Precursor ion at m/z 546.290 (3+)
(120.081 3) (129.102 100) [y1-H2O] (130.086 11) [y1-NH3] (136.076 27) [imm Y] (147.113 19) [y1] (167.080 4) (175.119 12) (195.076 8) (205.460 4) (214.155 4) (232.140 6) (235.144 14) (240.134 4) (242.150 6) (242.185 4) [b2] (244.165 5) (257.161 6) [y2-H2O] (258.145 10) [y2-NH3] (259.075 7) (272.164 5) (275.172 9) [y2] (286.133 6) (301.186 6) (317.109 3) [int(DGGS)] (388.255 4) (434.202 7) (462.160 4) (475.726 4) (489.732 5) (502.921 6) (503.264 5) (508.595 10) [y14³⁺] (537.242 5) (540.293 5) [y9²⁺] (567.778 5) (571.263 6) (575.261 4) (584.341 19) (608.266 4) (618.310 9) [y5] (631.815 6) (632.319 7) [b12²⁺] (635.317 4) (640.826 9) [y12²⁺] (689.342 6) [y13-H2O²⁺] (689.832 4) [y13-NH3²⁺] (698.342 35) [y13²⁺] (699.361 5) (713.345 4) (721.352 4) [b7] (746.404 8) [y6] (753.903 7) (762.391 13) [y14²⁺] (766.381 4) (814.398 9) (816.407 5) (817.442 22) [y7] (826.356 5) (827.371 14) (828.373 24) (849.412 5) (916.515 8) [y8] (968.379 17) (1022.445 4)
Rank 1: IKDGGSYVAKDEVQK
How sure: high, 99%
Calculated monoisotopic mass: 1635.8468 Da | Intensity explained: 54% | Backbone bonds with an ion: 11 of 14 | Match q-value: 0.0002 | From protein: Terminal nucleotidyltransferase 4B (TENT4B, Q8NDF8) | Location: 333-347

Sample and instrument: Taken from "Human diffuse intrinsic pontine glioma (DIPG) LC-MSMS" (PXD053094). Source organism: Homo sapiens. Experimental condition: material: anti-Flag immunoprecipitate from whole-cell lysate; extract: Flag affinity pull-down, SDS-PAGE gel bands. Peptides were generated by digestion with trypsin. The fragmentation method was HCD, and the measurements were made on Q Exactive HF.